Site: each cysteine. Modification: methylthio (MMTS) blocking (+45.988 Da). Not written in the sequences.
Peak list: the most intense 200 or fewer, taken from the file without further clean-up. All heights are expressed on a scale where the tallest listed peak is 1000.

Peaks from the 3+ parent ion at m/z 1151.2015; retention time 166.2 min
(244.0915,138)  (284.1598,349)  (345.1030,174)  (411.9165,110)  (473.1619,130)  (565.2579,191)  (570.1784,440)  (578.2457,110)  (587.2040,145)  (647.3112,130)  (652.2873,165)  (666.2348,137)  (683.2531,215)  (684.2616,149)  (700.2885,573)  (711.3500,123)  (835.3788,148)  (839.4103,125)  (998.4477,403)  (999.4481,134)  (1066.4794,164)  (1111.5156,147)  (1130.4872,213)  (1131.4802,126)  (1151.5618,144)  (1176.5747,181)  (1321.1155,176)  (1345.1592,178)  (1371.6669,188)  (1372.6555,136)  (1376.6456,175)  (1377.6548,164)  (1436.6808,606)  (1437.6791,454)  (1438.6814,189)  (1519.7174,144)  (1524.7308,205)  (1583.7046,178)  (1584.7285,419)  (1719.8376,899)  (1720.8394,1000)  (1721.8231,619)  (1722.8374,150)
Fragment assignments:
int DQ	244.0915
b3	345.1030
b4	473.1619
y6	565.2579
b5-NH3	570.1784
b5	587.2040
y7	652.2873
b6-NH3	683.2531
b6-NH3 iso1	684.2616
b6	700.2885
y20-NH3++	1066.4794
y11	1130.4872
y13	1371.6669
y25++	1376.6456
b14-H2O	1584.7285
Suggested sequence: NDDQNLIIETFEAVEHPDIKPM(ox)AYSN(deam)GGFGL [0.80]; something unlisted [0.20]
Measured neutral mass: 3450.583 Da

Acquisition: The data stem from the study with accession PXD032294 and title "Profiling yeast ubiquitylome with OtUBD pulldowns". Sample organism: Saccharomyces cerevisiae. Protein cleavage by trypsin. Mass spectrometer: Q Exactive.